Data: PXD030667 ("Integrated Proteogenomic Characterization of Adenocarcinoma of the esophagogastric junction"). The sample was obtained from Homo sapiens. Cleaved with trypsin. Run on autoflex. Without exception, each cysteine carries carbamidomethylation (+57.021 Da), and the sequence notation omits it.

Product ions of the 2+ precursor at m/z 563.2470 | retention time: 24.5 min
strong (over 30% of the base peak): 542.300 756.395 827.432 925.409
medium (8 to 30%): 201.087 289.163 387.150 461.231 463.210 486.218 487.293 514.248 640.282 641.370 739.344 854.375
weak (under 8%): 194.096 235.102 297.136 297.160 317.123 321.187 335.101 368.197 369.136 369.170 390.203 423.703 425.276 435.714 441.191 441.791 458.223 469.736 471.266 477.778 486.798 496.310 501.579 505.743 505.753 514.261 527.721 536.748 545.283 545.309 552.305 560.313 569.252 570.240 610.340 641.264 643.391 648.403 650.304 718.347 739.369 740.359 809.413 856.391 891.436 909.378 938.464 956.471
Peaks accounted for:
y2 289.16
y4 569.25
y5 640.28
y6 739.34
y7 854.38
y8 925.41
y8++ 463.21
y9++ 527.72
b2 201.09
b4 387.15
b5 486.22
y4-H3PO4 471.27
y5-H3PO4 542.30
y6-H3PO4 641.37
y6-H3PO4++ 321.19
y7-H3PO4 756.40
y8-H3PO4 827.43
y9-H3PO4 956.47
b4-H2O 369.14
b8-H3PO4 739.37
a5 458.22
precursor-H3PO4++ 514.26
Proposed sequence: AEADVAS(+79.97)LNR, near certain
Modified residues: phosphorylation on S7
Calculated mass: 1124.4863 Da
Precursor error: -6.1 ppm
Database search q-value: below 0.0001
Neutral mass: 1124.479 Da
Order not shown by the fragments: S7-L8, N9-R10